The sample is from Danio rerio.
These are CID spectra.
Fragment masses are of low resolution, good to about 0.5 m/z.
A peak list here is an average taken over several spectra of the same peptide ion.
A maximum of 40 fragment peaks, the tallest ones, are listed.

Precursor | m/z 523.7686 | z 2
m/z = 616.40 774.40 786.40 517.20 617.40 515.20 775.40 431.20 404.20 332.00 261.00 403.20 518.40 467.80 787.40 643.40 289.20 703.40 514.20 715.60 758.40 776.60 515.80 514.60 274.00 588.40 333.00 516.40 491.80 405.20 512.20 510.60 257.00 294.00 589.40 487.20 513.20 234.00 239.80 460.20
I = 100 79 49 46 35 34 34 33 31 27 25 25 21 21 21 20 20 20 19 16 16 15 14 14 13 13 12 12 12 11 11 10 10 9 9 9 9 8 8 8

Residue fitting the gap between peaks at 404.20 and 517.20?
Gap 113.00: leucine or isoleucine (L/I), residue mass 113.08.

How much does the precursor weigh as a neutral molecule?
It is 1045.523 Da, since (m/z − 1.00728) × 2 gives that value.

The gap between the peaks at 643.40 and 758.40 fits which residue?
A gap of 115.00 fits aspartate (D), residue mass 115.03.

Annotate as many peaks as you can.
  289.20 y(2) +NR
  404.20 y(3) +D
  517.20 y(4) +L
  616.40 y(5) +V
  786.40 y(7) +AV
  261.00 b(2) +ME
  332.00 b(3) +A
  431.20 b(4) +V
  643.40 b(6) +VL
  758.40 b(7) +D
  512.20 b(5)-H2O
  403.20 a(4)
  515.20 p-H2O++
  405.20 y(3) isotope
  617.40 y(5) isotope
  787.40 y(7) isotope

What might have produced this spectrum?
{"MEAVVLDNR": "99%"}

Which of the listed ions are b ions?
b2, b3, b4, b6 and b7.

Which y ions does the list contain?
y2, y3, y4, y5 and y7.